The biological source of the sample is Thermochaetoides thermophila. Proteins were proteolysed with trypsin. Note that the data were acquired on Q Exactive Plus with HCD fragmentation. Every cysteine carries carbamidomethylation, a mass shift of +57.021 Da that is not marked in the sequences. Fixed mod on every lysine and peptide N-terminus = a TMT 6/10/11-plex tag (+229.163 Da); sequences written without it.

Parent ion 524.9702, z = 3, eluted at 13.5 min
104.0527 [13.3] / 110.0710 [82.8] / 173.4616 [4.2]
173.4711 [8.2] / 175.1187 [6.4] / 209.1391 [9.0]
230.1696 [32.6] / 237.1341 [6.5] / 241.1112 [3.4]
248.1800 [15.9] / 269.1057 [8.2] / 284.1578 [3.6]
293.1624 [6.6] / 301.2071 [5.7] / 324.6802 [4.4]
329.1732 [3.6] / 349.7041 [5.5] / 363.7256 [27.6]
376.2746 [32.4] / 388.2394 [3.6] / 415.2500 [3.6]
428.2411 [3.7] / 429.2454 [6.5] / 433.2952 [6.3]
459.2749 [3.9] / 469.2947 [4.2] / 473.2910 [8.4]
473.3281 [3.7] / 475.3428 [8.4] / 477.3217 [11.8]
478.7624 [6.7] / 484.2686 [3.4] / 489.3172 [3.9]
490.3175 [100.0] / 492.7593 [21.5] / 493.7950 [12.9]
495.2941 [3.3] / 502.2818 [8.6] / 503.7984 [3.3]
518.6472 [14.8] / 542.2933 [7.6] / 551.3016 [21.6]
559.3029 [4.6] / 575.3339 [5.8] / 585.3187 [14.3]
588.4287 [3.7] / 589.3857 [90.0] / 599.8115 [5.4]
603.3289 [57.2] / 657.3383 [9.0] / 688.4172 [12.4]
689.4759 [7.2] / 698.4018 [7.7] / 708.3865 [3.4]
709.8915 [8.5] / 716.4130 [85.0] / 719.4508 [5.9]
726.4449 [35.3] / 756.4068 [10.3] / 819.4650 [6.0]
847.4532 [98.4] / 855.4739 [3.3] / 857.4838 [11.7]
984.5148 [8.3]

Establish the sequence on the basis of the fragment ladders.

The precursor sits at m/z 524.9702 with charge 3+, so the neutral mass is 1571.889 Da.

y series from the C-terminal end, starting value H2O + H+ (19.018):
y1 376.2746: +357.2568 = K(+229.16)
y2 490.3175: +114.0429 = N
y3 589.3857: +99.0682 = V
y4 726.4449: +137.0592 = H
y5 857.4838: +131.0389 = M
Last y ion to MH+: 715.41 = a gap of unknown composition

Take a proton (1.007) as the start and read the b series from the N-terminus:
b1 301.2071: +300.1998 = A with the terminal +229.16
b2 415.2500: +114.0429 = N
b3 502.2818: +87.0318 = S
b4 603.3289: +101.0471 = T
b5 716.4130: +113.0841 = L/I
b6 847.4532: +131.0402 = M
b7 984.5148: +137.0616 = H
Step from the last b ion to MH+ less water: 570.37 = a gap of unknown composition

The peptide ANSTIMHVNK is the match, with a theoretical mass of 1571.886 Da. The ladders do not distinguish L from I.

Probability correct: 99%
Labelled peaks: 104.05 = Imm-M, 110.07 = Imm-H, 209.14 = HV-CO internal, 230.17 = intact tag, 237.13 = HV internal, 241.11 = MH-CO internal, 269.11 = MH internal, 301.21 = b1, 363.73 = y4++, 376.27 = y1, 415.25 = b2, 429.25 = y5++, 473.29 = y2-NH3, 484.27 = b3-H2O, 490.32 = y2, 492.76 = b7++, 502.28 = b3, 542.29 = b8++, 575.33 = a4, 585.32 = b4-H2O, 589.39 = y3, 603.33 = b4, 688.42 = a5, 698.40 = b5-H2O, 716.41 = b5, 726.44 = y4, 847.45 = b6, 857.48 = y5, 984.51 = b7